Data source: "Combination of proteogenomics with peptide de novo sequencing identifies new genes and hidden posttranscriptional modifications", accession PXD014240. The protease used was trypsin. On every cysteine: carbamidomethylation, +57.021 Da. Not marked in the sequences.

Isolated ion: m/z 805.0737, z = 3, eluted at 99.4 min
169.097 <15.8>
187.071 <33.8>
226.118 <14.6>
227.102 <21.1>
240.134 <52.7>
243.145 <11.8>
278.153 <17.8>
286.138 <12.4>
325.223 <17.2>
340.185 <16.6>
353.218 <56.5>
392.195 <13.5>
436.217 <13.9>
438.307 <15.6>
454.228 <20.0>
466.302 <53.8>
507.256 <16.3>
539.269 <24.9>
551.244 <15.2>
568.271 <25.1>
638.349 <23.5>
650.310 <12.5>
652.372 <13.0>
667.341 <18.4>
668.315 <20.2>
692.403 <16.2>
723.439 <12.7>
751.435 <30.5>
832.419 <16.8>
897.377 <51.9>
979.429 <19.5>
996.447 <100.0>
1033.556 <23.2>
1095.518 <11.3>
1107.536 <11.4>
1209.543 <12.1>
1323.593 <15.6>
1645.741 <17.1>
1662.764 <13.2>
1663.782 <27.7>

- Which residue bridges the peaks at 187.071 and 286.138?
  The difference is 99.067, which corresponds to valine (V), residue mass 99.068.

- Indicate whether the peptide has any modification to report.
  No, none to report.

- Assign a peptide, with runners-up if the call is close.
  #1 EGVPAALLPEINNVVNDEFNKM [0.99]

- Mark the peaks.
  y2 = 278.15, y3 = 392.20, y4 = 539.27, y5 = 668.32, y7 = 897.38, y8 = 996.45, y9 = 1095.52, y10 = 1209.54, y11 = 1323.59, y14 = 1662.76, b2 = 187.07, b3 = 286.14, b5 = 454.23, b7 = 638.35, b8 = 751.44, y8-NH3 = 979.43, y14-NH3 = 1645.74, b5-H2O = 436.22, b6-H2O = 507.26, a8 = 723.44, internal PA = 169.10, internal PE = 227.10, internal PAA = 240.13, internal NK = 243.15, internal LPE = 340.19, internal PAAL = 353.22, internal PAALL = 466.30, internal PEINN = 568.27, internal PEINNV = 667.34

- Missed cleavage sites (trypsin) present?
  1 in total, after K21.

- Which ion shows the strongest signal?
  The ion y8 gives the peak at m/z 996.447; it corresponds to the last 8 residues (VNDEFNKM), charge 1+.

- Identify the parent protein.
  Uncharacterized protein (SMACR_05716, A0A8S8ZW55), residues 49 to 70.

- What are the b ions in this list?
  b2, b3, b5, b7 and b8.